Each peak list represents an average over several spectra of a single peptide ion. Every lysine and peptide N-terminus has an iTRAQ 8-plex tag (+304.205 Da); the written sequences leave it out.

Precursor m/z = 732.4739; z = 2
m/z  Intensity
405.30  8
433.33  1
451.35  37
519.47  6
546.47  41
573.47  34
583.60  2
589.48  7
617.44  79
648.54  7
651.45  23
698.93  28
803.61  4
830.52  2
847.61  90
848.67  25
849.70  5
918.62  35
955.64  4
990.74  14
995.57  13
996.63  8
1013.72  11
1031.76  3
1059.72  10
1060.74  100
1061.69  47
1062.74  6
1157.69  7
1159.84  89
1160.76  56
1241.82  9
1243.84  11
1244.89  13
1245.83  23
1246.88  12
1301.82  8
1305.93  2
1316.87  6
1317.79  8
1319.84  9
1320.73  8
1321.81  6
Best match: VAAAPVSIK
Assignment confidence: 99%
Chemical formula: C53[13C]14H118N16[15N]2O17; Calculated mass: 1462.9333 Da; Protein: Dihydrolipoyllysine-residue acetyltransferase component 5 of pyruvate dehydrogenase complex, chloroplastic (EMB3003, Q9C8P0); Location: 158-166; Taxon: Arabidopsis thaliana
Peak annotations:
* 433.33 = y1-H2O
* 451.35 = y1
* 546.47 = b3 or y2-H2O
* 589.48 = a4
* 617.44 = b4
* 651.45 = y3
* 830.52 = y5-NH3
* 847.61 = y5
* 848.67 = y5 iso1
* 918.62 = y6
* 995.57 = b8-H2O
* 996.63 = b8-H2O iso1
* 1013.72 = b8
* 1060.74 = y8
* 1061.69 = y8 iso1

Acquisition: The sample was prepared from Arabidopsis thaliana. Precursors were fragmented using CID. The fragment scans are low resolution (about ±0.5 m/z).